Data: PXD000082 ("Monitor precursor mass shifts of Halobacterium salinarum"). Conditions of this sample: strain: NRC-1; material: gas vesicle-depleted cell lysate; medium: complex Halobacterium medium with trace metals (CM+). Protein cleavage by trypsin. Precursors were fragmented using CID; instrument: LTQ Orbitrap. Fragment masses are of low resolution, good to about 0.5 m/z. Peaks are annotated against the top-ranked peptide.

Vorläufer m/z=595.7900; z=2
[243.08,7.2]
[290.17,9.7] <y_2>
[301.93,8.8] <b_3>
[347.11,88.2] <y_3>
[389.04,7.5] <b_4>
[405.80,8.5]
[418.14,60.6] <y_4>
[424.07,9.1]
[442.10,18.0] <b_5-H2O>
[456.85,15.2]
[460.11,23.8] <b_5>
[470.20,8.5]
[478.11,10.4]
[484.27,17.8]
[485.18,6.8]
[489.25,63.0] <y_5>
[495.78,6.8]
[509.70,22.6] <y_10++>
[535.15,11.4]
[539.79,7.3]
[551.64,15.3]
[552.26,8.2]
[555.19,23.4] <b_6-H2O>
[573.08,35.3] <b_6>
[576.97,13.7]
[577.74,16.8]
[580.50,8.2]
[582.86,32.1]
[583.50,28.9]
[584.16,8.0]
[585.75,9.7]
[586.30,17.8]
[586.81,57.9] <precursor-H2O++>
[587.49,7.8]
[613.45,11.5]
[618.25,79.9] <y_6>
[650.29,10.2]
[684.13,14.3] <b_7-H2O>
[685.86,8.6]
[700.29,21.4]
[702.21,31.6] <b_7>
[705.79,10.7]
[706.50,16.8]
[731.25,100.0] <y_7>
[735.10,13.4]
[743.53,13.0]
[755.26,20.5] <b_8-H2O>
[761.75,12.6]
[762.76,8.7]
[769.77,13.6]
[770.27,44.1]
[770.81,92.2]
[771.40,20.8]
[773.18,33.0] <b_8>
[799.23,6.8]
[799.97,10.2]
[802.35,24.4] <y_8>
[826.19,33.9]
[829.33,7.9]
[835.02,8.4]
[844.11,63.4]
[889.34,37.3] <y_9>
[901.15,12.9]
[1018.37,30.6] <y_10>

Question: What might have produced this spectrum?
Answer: TAESALEAAGDR
Posterior probability: 0.90

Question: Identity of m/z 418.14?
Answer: It is y_4 at m/z 418.14: the last 4 residues (AGDR), charge 1+.

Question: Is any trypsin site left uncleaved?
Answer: None were missed.